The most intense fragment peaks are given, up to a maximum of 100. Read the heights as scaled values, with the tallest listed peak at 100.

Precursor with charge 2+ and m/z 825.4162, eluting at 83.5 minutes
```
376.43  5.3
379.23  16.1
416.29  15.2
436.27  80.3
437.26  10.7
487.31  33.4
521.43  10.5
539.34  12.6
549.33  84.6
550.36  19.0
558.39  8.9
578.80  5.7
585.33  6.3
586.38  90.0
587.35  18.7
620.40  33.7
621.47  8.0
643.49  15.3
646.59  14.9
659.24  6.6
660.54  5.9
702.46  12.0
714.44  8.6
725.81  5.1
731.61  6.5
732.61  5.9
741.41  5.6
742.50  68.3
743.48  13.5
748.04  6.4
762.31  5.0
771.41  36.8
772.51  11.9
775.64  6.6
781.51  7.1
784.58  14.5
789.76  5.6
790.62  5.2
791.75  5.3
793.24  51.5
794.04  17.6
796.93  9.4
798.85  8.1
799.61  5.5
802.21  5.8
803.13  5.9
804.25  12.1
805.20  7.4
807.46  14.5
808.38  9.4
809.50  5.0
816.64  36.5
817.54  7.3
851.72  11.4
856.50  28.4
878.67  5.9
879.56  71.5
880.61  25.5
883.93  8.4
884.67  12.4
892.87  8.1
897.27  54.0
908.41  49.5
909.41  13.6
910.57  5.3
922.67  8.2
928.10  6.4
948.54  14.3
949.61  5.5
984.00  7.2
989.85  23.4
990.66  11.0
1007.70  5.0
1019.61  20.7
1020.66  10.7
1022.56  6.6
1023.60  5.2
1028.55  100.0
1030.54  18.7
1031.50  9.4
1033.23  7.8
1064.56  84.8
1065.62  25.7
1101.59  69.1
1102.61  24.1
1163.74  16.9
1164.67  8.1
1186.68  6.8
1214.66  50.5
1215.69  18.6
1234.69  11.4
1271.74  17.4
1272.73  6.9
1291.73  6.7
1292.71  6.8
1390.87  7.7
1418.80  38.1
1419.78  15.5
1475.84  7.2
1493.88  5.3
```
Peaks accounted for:
mz,ion
379.23,y3
436.27,y4
549.33,y5
620.40,y6
771.41,y7
908.41,y8
1064.56,y10
1163.74,y11
1234.69,y12
416.29,b2
487.31,b3
586.38,b4
643.49,b5
742.50,b6
879.56,b7
1030.54,b8
1101.59,b9
1214.66,b10
1271.74,b11
1418.80,b12
1475.84,b13
558.39,a4
714.44,a6
1186.68,a10
816.64,precursor-H2O++
437.26,y4 iso1
550.36,y5 iso1
587.35,b4 iso1
621.47,y6 iso1
743.48,b6 iso1
772.51,y7 iso1
880.61,b7 iso1
909.41,y8 iso1
1031.50,b8 iso1
1065.62,y10 iso1
1102.61,b9 iso1
1164.67,y11 iso1
1215.69,b10 iso1
1272.73,b11 iso1
1419.78,b12 iso1
Assignment: (+229.16)-GEAVGVHC(+47.98)ALGFGR (fairly confident)
Theoretical neutral mass: 1648.8194 Da
Matched intensity: 63%
Bonds covered: 12 of 13
Residues the ladder does not order: G1-E2

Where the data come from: Organism of origin: Homo sapiens. Experimental condition: material: GFP-trap pulldown from cultured cells; treatment: GFP-trap pull-down; method: TMT 10plex, high-pH fractionated, SPS-MS3, Proteome Discoverer result file. The digestion used trypsin. Spectra were acquired by CID fragmentation. MS2 resolution: low (0.5 m/z tolerance).